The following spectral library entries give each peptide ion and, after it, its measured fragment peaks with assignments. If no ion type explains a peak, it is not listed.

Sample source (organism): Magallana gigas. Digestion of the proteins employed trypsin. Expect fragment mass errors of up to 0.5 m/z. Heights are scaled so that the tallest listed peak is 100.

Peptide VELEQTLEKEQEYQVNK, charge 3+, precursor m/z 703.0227
pic 229.2 / 10 b2
pic 583.4 / 15 y9^2+
pic 600.4 / 14 b10^2+
pic 648.1 / 16 y10^2+
pic 651.4 / 19 y5
pic 664.5 / 20 b11^2+
pic 683.4 / 10 b6-NH3
pic 729.0 / 22 b12^2+
pic 755.1 / 28 y12^2+
pic 780.4 / 15 y6
pic 818.8 / 27 y13^2+
pic 874.6 / 29 b14^2+ or y14-H2O^2+
pic 883.6 / 54 y14^2+
pic 924.2 / 29 b15^2+
pic 939.9 / 100 y15^2+
pic 942.4 / 12 b8
pic 981.3 / 30 b16^2+
pic 1004.6 / 16 y16^2+
Posterior probability: 99%